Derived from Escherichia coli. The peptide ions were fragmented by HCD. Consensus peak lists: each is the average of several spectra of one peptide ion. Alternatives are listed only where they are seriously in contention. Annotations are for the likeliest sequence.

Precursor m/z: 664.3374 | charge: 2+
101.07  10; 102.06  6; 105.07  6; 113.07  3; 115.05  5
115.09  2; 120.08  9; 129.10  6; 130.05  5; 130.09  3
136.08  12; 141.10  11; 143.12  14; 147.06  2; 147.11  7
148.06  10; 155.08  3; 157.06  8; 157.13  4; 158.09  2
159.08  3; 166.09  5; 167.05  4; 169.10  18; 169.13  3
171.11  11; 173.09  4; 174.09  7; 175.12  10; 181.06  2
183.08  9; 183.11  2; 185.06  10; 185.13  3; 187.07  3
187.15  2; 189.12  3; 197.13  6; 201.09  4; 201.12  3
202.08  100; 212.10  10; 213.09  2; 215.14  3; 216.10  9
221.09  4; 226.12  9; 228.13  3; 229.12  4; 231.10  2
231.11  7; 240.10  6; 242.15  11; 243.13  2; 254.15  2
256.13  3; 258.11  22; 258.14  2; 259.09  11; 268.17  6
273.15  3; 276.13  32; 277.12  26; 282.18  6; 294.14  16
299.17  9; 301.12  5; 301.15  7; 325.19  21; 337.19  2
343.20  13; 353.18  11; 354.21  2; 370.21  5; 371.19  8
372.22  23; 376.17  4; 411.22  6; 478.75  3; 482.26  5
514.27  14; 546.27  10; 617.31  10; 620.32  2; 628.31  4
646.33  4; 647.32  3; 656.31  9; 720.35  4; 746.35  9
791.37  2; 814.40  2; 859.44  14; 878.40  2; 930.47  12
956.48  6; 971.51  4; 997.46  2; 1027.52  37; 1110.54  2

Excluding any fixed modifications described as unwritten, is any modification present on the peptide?
Yes, the peptide bears propionamide on K12.

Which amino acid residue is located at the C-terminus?
It is lysine (K).

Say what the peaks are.
546.27 y4, 617.31 y5, 746.35 y6, 859.44 y7, 930.47 y8, 1027.52 y9, 514.27 y9^2, 202.08 b2, 301.15 b3, 201.12 y1-NH3, 185.06 b2-NH3, 174.09 a2, 273.15 a3, 268.17 internal VPA, 282.18 internal PAL, 411.22 internal PALE, 482.26 internal PALEA, 101.07 immonium Q, 102.06 immonium E

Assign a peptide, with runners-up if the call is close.
SNVPALEACPQK[Propionamide] - almost certain

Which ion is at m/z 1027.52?
You are looking at y9 at m/z 1027.52, which corresponds to the last 9 residues (PALEACPQK), charge 1+.

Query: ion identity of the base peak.
At m/z 202.08: b2, corresponding to the first 2 residues (SN), charge 1+.

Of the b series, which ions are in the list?
b2 and b3.